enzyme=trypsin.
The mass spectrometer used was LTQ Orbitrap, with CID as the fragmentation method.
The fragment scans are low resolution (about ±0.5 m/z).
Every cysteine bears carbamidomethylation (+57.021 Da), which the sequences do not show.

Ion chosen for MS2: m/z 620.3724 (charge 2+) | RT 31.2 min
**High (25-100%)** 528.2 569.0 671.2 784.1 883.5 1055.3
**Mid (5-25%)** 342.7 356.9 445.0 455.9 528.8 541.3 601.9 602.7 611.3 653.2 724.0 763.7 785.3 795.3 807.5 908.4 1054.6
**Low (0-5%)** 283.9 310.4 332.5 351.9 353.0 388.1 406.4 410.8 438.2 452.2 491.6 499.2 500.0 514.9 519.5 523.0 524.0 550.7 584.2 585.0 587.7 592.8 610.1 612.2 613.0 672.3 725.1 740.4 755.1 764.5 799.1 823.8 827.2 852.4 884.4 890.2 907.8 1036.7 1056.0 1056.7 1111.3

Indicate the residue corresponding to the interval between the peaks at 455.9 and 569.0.
For a gap of 113.1, the match is leucine or isoleucine (L/I), with residue mass 113.1.

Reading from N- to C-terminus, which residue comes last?
Lysine, K.

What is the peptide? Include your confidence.
AIGDVLPELKGK
Conf.: 99%

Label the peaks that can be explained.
[(356.9, "b4"), (445.0, "y4"), (455.9, "b5"), (528.2, "y10(2+)"), (569.0, "b6"), (611.3, "p-18(2+)"), (653.2, "y6-18"), (671.2, "y6"), (672.3, "y6 iso1"), (784.1, "y7"), (785.3, "y7 iso1"), (795.3, "b8"), (883.5, "y8"), (884.4, "y8 iso1"), (890.2, "b9-18"), (908.4, "b9"), (1055.3, "y10")]

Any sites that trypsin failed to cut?
Yes, 1: after K10.

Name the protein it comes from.
Glyceraldehyde-3-phosphate dehydrogenase (C8U37_105161, A0A2T5IN64), residues 216 to 227.

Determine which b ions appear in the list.
b4, b5, b6, b8 and b9.